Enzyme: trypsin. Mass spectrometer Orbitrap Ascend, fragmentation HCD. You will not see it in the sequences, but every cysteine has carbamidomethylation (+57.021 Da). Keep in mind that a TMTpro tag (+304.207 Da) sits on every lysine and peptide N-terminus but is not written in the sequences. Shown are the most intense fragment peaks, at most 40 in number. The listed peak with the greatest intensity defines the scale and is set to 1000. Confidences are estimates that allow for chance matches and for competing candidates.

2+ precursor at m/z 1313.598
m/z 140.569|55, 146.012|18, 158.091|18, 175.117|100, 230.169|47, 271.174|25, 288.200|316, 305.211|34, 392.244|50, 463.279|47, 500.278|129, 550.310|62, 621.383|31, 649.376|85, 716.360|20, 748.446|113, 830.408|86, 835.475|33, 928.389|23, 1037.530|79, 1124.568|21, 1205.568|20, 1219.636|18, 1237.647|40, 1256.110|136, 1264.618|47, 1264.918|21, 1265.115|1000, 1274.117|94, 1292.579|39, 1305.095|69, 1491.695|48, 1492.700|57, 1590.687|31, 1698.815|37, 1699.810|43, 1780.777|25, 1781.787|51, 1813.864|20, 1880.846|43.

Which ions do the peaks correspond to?
y1 +R (175.117) | y2 +L (288.200) | y4 +PD (500.278) | y7 +NFS(+79.97) (928.389) | b1 +S (392.244) | b2 +A (463.279) | b3 +S (550.310) | b4 +V (649.376) | b5 +V (748.446) | b6 +S (835.475) | b8 +SD (1037.530) | b9 +S (1124.568) | b10 +I (1237.647) | b15 (1698.815) | y1-NH3 (158.091) | y2-NH3 (271.174) | y6-H3PO4 (716.360) | y7-H3PO4 (830.408) | y14-H3PO4 (1491.695) | y17-H3PO4 (1780.777) | b10-H2O (1219.636) | a4 (621.383) | precursor-H3PO4^2 (1264.618) | precursor-NH3^2 (1305.095) | intact tag (305.211) | y14-H3PO4 isotope (1492.700) | b15 isotope (1699.810) | y17-H3PO4 isotope (1781.787)

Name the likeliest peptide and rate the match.
* SASVVSSDSISTSADNFS(+79.97)PDLR [0.99]

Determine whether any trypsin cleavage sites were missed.
No missed cleavages.

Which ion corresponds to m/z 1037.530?
Peak at m/z 1037.530, assigned b8: the first 8 residues (SASVVSSD), charge 1+.

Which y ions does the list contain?
y1, y2, y4 and y7.